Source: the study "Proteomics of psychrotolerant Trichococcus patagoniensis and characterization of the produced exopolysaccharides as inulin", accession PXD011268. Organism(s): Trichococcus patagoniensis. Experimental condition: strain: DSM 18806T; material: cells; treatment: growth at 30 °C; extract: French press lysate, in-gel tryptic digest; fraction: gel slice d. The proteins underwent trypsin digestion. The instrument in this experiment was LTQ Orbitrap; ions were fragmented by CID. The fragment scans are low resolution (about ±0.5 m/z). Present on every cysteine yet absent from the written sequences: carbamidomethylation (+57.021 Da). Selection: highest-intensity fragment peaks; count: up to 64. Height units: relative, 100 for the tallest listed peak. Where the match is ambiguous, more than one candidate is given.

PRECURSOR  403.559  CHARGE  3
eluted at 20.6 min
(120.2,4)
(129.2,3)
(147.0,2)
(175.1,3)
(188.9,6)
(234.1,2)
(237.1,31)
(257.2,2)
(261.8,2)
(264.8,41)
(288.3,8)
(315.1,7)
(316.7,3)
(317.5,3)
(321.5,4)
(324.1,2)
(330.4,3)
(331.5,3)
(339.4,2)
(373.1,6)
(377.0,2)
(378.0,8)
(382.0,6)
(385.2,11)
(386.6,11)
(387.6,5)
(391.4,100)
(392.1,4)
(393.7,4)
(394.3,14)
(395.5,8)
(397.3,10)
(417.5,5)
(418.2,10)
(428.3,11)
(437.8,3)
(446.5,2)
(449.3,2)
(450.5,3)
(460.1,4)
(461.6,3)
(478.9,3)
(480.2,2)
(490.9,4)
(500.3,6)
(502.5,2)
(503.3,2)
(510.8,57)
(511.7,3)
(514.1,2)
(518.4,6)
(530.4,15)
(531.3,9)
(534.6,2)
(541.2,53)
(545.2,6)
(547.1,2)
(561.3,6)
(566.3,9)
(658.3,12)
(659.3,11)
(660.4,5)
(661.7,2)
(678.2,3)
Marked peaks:
147.0 y1
418.2 y4
510.8 y9^2+
188.9 b2
547.1 b5
678.2 b6
Peptide matches:
1. STTEKMITLGK: 0.99
PTMs: none | Theoretical neutral mass: 1207.6482 Da | Matched intensity: 14% | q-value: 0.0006 | Protein: Large ribosomal subunit protein bL17 (rplQ, A0A2T5IP66) | Residues: 42-52 | Observed mass: 1207.655 Da | Order not shown by the fragments: S1-T2, T3-K5, T8-G10